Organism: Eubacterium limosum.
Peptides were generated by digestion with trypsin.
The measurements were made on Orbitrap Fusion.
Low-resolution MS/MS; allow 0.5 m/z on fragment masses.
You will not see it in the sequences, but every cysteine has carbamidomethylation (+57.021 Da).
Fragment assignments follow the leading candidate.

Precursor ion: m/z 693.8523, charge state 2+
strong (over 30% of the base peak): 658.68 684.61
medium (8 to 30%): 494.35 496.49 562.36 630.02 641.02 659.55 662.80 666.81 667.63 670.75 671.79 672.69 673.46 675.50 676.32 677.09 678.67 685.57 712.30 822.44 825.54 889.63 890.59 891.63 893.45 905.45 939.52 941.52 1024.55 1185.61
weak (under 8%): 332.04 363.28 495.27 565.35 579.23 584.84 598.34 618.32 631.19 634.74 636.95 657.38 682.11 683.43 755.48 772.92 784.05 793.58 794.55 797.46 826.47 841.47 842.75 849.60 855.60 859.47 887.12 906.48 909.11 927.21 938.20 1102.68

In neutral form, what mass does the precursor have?
Result 1385.690 Da; calc: (m/z − 1.00728) × 2.

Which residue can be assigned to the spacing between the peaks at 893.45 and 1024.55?
Taking the difference yields 131.10, in agreement with methionine (M), residue mass 131.04.

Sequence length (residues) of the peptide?
It has 12 residues.

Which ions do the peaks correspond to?
363.28 = y3; 494.35 = y4; 565.35 = y5; 712.30 = y6; 825.54 = y7; 658.68 = y11^2+; 562.36 = b5; 675.50 = b6; 822.44 = b7; 893.45 = b8; 1024.55 = b9; 657.38 = b6-H2O; 684.61 = p-H2O^2+; 826.47 = y7 isotope

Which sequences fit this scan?
ADVYIIFAMTDK, confident

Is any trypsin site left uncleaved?
No.

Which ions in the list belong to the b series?
b5, b6, b7, b8 and b9.